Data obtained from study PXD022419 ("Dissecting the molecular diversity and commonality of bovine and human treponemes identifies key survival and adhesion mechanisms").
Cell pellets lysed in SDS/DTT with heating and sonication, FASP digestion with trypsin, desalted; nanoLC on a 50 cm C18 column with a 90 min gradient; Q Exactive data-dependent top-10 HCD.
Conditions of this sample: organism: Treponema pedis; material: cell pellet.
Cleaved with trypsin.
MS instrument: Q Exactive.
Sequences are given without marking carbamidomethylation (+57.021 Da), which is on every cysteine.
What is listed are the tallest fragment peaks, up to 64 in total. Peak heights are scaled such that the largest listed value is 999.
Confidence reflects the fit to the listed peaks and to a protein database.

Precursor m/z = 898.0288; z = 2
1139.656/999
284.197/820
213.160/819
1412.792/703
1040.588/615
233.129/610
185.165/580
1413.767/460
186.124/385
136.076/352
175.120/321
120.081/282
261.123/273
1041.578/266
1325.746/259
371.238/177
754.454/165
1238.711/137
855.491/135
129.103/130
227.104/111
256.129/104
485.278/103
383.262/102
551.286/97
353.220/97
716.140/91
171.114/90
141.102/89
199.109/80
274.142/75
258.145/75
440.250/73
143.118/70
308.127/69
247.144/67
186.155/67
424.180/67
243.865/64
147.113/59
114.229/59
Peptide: IVAVSSVVNATGVINPVR (very high, 99%)
Chemical formula: C79H139N23O24; Backbone bonds with an ion: 12 of 17; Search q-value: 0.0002; Source protein: Cysteine desulfurase (TPE_0457, S5ZY64); Order taken from the database: I1-V2, N9-A10, G12-I14, P16-V17
Assignments: 1139.656: y11 | 284.197: b3 | 213.160: b2 | 1412.792: y14 | 1040.588: y10 | 185.165: a2 | 175.120: y1 | 1041.578: b11 | 1325.746: y13 | 371.238: y3 | 754.454: y7 | 1238.711: y12 | 855.491: y8 | 485.278: y4 | 383.262: b4 | 171.114: internal-VA | 258.145: internal-AVS | 143.118: internal-VA-CO